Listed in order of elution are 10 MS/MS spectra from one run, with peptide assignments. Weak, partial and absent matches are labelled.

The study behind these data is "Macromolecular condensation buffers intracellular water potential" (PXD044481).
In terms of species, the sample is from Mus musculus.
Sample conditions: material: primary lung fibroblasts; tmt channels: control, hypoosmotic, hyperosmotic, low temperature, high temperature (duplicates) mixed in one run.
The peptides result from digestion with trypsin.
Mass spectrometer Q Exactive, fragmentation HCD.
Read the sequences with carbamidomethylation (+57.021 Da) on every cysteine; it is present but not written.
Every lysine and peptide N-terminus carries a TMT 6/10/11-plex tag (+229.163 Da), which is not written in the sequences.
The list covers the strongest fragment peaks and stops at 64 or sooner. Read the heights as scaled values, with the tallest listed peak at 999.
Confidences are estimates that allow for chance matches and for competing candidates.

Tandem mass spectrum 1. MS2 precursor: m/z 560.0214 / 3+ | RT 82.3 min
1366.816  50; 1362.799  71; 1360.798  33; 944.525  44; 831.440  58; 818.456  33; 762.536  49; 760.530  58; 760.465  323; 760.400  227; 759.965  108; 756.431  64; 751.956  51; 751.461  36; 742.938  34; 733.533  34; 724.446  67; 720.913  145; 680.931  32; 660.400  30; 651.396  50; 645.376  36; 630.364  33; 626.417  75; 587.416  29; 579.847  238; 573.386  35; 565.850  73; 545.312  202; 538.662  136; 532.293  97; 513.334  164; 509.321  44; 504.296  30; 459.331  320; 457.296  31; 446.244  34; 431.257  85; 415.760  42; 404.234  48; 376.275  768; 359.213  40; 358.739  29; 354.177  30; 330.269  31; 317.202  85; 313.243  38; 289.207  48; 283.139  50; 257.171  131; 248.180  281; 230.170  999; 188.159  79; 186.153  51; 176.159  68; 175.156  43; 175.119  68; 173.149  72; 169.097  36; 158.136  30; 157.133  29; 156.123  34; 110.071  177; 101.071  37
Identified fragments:
376.275 y1 +K
733.533 y2 +K
459.331 y4(2+) +AL
573.386 y6(2+) +LD
680.931 y8(2+) +SQ
317.202 b1 +S
404.234 b2 +S
532.293 b3 +Q
645.376 b4 +L
760.400 b5 +D
831.440 b6 +A
944.525 b7 +L
651.396 b8(2+) +K
289.207 a1
504.296 a3
101.071 Imm-Q
230.170 whole tag
Sequence: SSQLDALKK picked at isotope +1 (secure, 99%)
Matched intensity: 45%

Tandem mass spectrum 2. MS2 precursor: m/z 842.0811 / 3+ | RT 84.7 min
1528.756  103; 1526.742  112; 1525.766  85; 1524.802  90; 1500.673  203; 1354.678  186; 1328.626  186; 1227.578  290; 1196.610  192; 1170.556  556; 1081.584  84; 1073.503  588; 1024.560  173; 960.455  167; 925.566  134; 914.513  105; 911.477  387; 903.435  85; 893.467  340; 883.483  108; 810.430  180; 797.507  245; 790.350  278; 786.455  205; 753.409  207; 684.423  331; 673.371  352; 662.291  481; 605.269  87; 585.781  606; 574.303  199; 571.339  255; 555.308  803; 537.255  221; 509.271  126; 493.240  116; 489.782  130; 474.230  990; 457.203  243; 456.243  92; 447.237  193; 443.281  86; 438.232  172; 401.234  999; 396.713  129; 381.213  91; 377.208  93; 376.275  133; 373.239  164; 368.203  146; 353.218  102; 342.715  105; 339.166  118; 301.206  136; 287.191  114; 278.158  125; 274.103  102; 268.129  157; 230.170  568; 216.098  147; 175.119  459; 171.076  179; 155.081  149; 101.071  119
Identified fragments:
175.119 y1 +R
474.230 y4 +P(ox)GE
605.269 y5 +M
662.291 y6 +G
790.350 y7 +Q
903.435 y8 +L
960.455 y9 +G
1073.503 y10 +P(ox)
537.255 y10(2+)
1170.556 y11 +P
585.781 y11(2+)
1227.578 y12 +G
1328.626 y13 +T
1500.673 y15 +GD
287.191 b1 +G
401.234 b2 +N
555.308 b4 +PG
753.409 b6 +PT
810.430 b7 +G
911.477 b8 +T
1024.560 b9 +I
1081.584 b10 +G
1196.610 b11 +D
1354.678 b13 +TG
457.203 y4-NH3
893.467 b8-H2O
373.239 a2
883.483 a8
155.081 internal PG
171.076 internal P(ox)G
268.129 internal GPP(ox)
274.103 internal GDT
381.213 internal PP(ox)GL
509.271 internal PP(ox)GLQ
101.071 Imm-Q
230.170 whole tag
Sequence: GNPGPTGTIGDTGPP(ox)GLQGMP(ox)GER (favoured, 75%)

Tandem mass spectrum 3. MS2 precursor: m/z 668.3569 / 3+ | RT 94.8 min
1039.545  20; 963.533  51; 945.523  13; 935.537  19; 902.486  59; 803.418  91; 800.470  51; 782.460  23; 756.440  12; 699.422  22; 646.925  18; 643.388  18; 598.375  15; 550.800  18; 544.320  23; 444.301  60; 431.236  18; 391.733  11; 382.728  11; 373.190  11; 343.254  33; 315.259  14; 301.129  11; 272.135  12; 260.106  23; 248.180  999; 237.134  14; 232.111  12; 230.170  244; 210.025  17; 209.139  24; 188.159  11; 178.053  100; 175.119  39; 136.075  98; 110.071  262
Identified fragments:
175.119 y1 +R
431.236 y4 +AAN
544.320 y5 +L
643.388 y6 +V
803.418 y7 +C
902.486 y8 +V
1039.545 y9 +H
343.254 b1 +L
444.301 b2 +T
598.375 b4 +PG
699.422 b5 +T
800.470 b6 +T
963.533 b7 +Y
550.800 b8(2+) +H
272.135 y2-NH3
782.460 b6-H2O
945.523 b7-H2O
315.259 a1
935.537 a7
373.190 internal CVL
110.071 Imm-H
136.075 Imm-Y
230.170 whole tag
Sequence: LTPGTTYHVCVLAANR picked at isotope +1 (probable, 90%)
Matched intensity: 49%

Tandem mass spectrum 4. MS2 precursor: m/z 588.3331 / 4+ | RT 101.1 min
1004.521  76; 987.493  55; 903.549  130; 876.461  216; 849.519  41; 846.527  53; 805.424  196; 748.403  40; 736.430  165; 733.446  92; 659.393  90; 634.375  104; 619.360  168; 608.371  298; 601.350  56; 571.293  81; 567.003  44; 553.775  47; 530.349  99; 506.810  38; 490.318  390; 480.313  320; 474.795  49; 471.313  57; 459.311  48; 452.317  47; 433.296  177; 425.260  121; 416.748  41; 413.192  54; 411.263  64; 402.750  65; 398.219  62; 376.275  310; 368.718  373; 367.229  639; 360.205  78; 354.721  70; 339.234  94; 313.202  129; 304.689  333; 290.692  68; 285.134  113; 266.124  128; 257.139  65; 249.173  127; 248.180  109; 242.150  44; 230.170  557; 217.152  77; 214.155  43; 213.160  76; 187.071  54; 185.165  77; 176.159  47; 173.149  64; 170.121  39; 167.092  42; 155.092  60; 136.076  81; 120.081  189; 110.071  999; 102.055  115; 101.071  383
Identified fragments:
376.275 y1 +K
433.296 y2 +G
217.152 y2(2+)
490.318 y3 +G
619.360 y4 +E
748.403 y5 +E
805.424 y6 +G
876.461 y7 +A
1004.521 y8 +Q
571.293 y9(2+) +H
367.229 b1 +H
480.313 b2 +I
608.371 b3 +Q
304.689 b3(2+)
736.430 b4 +Q
368.718 b4(2+)
849.519 b5 +I
425.260 b5(2+)
474.795 b6(2+) +V
601.350 y4-H2O
987.493 y8-NH3
360.205 b4-NH3(2+)
416.748 b5-NH3(2+)
339.234 a1
452.317 a2
185.165 internal IV-CO
187.071 internal GE
213.160 internal IV
214.155 internal IQ-CO
242.150 internal IQ
257.139 internal FH-CO
266.124 internal HQ
285.134 internal FH
398.219 internal LFH
413.192 internal FHQ
101.071 Imm-Q
102.055 Imm-E
110.071 Imm-H
120.081 Imm-F
230.170 whole tag
Sequence: HIQQIVLFHQAGEEGGK picked at isotope +1 (secure, 99%)
Matched intensity: 81%

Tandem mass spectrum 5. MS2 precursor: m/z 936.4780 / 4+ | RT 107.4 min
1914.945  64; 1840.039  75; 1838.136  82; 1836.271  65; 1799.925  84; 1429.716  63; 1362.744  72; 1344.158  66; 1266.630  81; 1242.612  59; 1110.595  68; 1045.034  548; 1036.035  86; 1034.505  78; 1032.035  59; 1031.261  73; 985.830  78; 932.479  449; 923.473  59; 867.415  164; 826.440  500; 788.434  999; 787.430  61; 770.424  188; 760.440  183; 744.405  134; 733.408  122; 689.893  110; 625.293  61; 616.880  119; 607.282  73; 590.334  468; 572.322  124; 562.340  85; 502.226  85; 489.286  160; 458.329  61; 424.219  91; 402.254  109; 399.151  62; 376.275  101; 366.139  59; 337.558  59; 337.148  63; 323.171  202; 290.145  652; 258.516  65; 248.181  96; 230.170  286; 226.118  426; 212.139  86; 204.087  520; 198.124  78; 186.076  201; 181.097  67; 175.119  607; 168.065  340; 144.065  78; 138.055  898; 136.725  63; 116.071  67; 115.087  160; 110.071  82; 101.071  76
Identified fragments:
175.119 y1 +R
290.145 y2 +D
502.226 y4 +PD
689.893 y12(2+)
733.408 y13(2+) +S
826.440 y15(2+) +GE
932.479 y17(2+) +PN(deam)
1045.034 y19(2+) +PQ
1266.630 y24(2+)
1429.716 y27(2+) +PQT
985.830 y28(3+) +P
402.254 b2 +TA
489.286 b3 +S
590.334 b4 +T
788.434 b6 +PT
1110.595 b9 +PPQ
923.473 y17-H2O(2+)
1036.035 y19-H2O(2+)
572.322 b4-H2O
770.424 b6-H2O
562.340 a4
760.440 a6
198.124 internal PQ-CO
226.118 internal PQ
323.171 internal PPQ
399.151 internal PN(deam)GE
424.219 internal TPPQ
101.071 Imm-Q
230.170 whole tag
Sequence: TASTPTPPQTGGSLEPQPN(deam)GESPQVAVIIRPDDR (probable, 90%)
Matched intensity: 61%

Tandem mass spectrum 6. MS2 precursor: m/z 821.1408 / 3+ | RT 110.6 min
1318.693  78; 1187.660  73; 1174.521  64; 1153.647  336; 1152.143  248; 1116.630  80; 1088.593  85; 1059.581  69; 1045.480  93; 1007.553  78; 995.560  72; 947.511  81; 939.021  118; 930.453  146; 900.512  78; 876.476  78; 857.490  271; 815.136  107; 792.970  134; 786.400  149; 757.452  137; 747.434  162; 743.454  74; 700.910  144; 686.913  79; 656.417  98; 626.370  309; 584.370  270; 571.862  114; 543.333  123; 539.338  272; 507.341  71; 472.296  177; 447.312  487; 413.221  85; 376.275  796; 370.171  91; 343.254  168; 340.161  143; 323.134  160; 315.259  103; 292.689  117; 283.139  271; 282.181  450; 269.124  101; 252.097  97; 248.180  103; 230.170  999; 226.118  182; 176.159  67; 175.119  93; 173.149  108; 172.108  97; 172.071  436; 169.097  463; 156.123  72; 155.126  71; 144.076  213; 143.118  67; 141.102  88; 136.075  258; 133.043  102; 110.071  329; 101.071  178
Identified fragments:
376.275 y1 +K
447.312 y2 +A
584.370 y3 +H
292.689 y3(2+)
747.434 y4 +Y
876.476 y5 +E
947.511 y6 +A
1318.693 y11
1059.581 y16(2+)
343.254 b1 +L
472.296 b2 +E
543.333 b3 +A
656.417 b4 +L
507.341 b5(2+) +K
571.862 b6(2+) +E
700.910 b10(2+)
757.452 b11(2+) +L
792.970 b12(2+) +A
857.490 b13(2+) +E
939.021 b14(2+) +Y
1007.553 b15(2+) +H
315.259 a1
815.136 precursor-NH3(3+)
172.071 internal GGG
110.071 Imm-H
136.075 Imm-Y
230.170 whole tag
Sequence: LEALKEGGGSLAEYHAK picked at isotope +1 (secure, 99%)
Matched intensity: 52%

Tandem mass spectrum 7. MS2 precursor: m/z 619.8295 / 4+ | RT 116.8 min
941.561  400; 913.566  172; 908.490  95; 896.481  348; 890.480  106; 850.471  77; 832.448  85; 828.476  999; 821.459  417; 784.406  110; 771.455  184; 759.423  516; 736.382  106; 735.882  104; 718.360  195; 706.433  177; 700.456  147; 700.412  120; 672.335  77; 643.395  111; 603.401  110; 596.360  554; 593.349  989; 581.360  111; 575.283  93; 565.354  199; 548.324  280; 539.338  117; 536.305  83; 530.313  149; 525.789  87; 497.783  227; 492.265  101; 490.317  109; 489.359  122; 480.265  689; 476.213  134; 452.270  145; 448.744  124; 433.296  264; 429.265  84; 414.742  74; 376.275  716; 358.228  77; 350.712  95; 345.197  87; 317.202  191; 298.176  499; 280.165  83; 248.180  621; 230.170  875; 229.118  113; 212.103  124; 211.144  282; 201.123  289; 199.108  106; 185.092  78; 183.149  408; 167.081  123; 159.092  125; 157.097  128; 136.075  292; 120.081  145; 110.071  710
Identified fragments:
376.275 y1 +K
539.338 y2 +Y
596.360 y3 +G
759.423 y4 +Y
896.481 y5 +H
448.744 y5(2+)
735.882 y10(2+)
784.406 y11(2+) +P
317.202 b1 +S
480.265 b2 +Y
593.349 b3 +L
706.433 b4 +I
821.459 b5 +D
908.490 b6 +S
890.480 b6-H2O
452.270 a2
565.354 a3
157.097 internal SP-CO
167.081 internal SP-H2O
185.092 internal SP
199.108 internal PT
201.123 internal ID-CO
229.118 internal ID
476.213 internal PTYN
575.283 internal PTYNV
672.335 internal PPTYNV
110.071 Imm-H
136.075 Imm-Y
230.170 whole tag
736.382 y10(2+) iso1
Sequence: SYLIDSPPTYNVHYGYK picked at isotope +1 (secure, 99%)
Matched intensity: 56%

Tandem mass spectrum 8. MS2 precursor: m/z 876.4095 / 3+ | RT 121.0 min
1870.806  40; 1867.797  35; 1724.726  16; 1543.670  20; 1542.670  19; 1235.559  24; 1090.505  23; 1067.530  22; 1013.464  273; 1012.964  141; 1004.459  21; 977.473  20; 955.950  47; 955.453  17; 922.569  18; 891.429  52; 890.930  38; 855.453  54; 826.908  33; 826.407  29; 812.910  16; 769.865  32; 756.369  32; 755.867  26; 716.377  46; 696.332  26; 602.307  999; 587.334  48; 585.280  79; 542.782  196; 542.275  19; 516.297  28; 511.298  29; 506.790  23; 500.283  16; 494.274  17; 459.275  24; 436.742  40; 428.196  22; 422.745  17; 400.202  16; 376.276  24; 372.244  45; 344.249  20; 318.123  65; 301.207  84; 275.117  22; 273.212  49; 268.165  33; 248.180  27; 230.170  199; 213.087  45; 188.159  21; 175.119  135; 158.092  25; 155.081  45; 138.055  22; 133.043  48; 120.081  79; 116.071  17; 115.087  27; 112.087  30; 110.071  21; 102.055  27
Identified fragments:
175.119 y1 +R
602.307 y5
1542.670 y12
301.207 b1 +A
372.244 b2 +A
459.275 b3 +S
516.297 b4 +G
587.334 b5 +A
716.377 b6 +E
436.742 b7(2+) +R
542.782 b9(2+) +PD
696.332 b11(2+) +FC
769.865 b12(2+) +F
826.407 b13(2+) +L
890.930 b14(2+) +E
955.453 b15(2+) +E
1012.964 b16(2+) +D
158.092 y1-NH3
318.123 y2-NH3
585.280 y5-NH3
855.453 b7-NH3
1067.530 b9-NH3
1004.459 b16-NH3(2+)
273.212 a1
344.249 a2
155.081 internal PG
213.087 internal PD
268.165 internal PGL
428.196 internal PGLC
102.055 Imm-E
112.087 Imm-R-NH3
120.081 Imm-F
133.043 Imm-C(cam)
230.170 whole tag
826.908 b13(2+) iso1
891.429 b14(2+) iso1
955.950 b15(2+) iso1
1013.464 b16(2+) iso1
1543.670 y12 iso1
Sequence: AASGAERPDFCFLEEDPGLCR picked at isotope +1 (secure, 99%)
Matched intensity: 85%

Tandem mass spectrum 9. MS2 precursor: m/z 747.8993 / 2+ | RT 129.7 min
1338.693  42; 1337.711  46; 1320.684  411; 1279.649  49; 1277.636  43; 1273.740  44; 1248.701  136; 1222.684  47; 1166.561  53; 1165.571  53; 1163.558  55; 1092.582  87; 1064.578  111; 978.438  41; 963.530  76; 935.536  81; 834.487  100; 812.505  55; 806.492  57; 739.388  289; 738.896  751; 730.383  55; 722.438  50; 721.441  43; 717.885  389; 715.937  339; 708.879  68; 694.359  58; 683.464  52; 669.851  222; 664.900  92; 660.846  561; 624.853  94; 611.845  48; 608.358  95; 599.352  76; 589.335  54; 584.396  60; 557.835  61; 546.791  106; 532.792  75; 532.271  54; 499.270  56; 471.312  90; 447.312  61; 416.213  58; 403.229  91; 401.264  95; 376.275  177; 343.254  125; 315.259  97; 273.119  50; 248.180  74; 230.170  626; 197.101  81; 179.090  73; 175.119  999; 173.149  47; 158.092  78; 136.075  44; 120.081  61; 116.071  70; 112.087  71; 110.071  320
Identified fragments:
175.119 y1 +R
403.229 y3 +LD
532.271 y4 +E
343.254 b1 +I
471.312 b2 +Q
584.396 b3 +L
683.464 b4 +V
834.487 b5 +E(na)
963.530 b6 +E
1092.582 b7 +E
1320.684 b9 +LD
158.092 y1-NH3
273.119 y2-NH3
315.259 a1
806.492 a5
935.536 a6
1064.578 a7
738.896 precursor-H2O(2+)
739.388 precursor-NH3(2+)
112.087 Imm-R-NH3
230.170 whole tag
Sequence: IQLVEEELDR with a sodium ion in place of a proton (+21.982 Da); the site is not settled (probable, 90%)

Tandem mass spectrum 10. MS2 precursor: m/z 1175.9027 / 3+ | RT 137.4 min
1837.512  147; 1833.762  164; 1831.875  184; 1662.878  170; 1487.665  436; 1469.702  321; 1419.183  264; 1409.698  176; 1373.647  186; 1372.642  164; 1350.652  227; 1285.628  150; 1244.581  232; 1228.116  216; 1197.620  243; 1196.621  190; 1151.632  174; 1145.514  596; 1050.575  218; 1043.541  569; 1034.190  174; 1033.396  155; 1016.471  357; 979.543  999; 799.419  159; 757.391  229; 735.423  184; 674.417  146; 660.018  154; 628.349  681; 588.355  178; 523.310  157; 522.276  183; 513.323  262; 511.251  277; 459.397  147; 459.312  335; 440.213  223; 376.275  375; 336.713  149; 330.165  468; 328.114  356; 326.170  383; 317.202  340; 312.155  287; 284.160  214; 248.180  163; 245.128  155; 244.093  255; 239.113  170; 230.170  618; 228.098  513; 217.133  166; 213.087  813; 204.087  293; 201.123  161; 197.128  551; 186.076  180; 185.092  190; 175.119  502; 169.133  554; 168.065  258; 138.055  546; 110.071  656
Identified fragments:
376.275 y1 +K
523.310 y2 +M(ox)
799.419 y4 +FE
1043.541 y6 +PF
522.276 y6(2+)
317.202 b1 +S
513.323 b3 +PV
628.349 b4 +D
757.391 b5 +E
1016.471 b8 +SGD
1145.514 b9 +E
1244.581 b10 +V
1372.642 b11 +Q
1487.665 b12 +D
459.312 y2-CH4SO
588.355 y3-CH4SO
735.423 y4-CH4SO
979.543 y6-CH4SO
1050.575 y7-CH4SO
1151.632 y8-CH4SO
1197.620 y8-H2O
312.155 internal PVD
326.170 internal PVE
328.114 internal DPD
440.213 internal VQDP
511.251 internal PVENA
230.170 whole tag
1373.647 b11 iso1
Sequence: SPVDESGDEVQDPDVPVENATAPFFEM(ox)K picked at isotope +2 (probable, 90%)
Matched intensity: 49%